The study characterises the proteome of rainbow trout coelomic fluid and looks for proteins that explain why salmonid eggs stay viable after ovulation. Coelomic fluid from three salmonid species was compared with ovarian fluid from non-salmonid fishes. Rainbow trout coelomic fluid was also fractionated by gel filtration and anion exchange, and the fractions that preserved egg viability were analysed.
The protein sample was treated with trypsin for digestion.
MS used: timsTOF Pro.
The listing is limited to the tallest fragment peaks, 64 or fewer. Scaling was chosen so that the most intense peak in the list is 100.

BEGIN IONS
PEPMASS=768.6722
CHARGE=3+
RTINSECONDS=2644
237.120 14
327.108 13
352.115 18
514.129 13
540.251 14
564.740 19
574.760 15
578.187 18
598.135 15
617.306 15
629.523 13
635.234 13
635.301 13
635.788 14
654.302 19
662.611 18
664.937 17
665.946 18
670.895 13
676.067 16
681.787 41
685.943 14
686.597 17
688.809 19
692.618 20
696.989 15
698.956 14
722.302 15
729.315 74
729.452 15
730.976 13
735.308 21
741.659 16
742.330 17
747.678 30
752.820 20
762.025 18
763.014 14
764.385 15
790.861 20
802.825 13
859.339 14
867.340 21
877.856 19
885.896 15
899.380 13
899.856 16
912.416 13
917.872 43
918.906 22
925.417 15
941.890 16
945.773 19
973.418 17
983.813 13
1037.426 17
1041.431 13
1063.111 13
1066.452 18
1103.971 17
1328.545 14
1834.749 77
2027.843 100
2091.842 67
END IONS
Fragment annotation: y(12)++ (729.315) | y(13)++ (802.825) | y(14)++ (867.340) | y(15) (1834.749) | y(15)++ (917.872) | y(17) (2091.842) | y(17)-CH4SO (2027.843) | y(17)-H2O++ (1037.426)
Ranking:
1. VLEQTEM[+15.9949]PSFHAQYM[+15.9949]DSMK [55%]
2. VLEQTEM[+15.9949]PSFHAQYMDSM[+15.9949]K [30%]
Positional isomers that this scan does not fully resolve.